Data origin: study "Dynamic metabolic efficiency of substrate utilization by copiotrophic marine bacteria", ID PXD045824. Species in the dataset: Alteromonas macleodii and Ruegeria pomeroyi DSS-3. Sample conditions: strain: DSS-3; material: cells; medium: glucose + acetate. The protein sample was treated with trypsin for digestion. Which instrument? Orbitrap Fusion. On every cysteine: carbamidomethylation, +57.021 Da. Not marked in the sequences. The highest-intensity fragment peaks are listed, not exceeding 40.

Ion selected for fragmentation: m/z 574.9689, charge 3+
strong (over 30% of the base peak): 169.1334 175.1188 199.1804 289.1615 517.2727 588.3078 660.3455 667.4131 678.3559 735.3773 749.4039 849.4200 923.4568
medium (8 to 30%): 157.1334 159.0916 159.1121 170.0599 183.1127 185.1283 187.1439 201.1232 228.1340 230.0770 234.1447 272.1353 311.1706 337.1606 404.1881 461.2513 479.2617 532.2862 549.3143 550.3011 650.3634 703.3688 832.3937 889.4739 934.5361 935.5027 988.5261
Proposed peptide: EVLHAQPVNFALDNR
Match confidence: very high
Chemical formula: C76H119N23O23
Monoisotopic mass: 1721.8849 Da
Error: -0.0 ppm
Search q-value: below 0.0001
From protein: Cell division protein FtsA (ftsA, Q5LU55)
Residues: 156-170
Protein's organism: Ruegeria pomeroyi
Measured neutral mass: 1721.885 Da
Order taken from the database: E1-H4, P7-V8
Fragment annotation:
289.16  y2
678.36  b6
849.42  y7
588.31  y5
517.27  y4
660.35  b6-H2O
175.12  y1
735.38  y6
404.19  y3
550.30  b5
650.36  a6
185.13  int AL
230.08  int DN
272.14  y2-NH3
832.39  y7-NH3
988.53  b9
157.13  int AL-CO
311.17  int PVN
201.12  a2
461.25  b4-H2O
532.29  b5-H2O
337.16  int HAQ
479.26  b4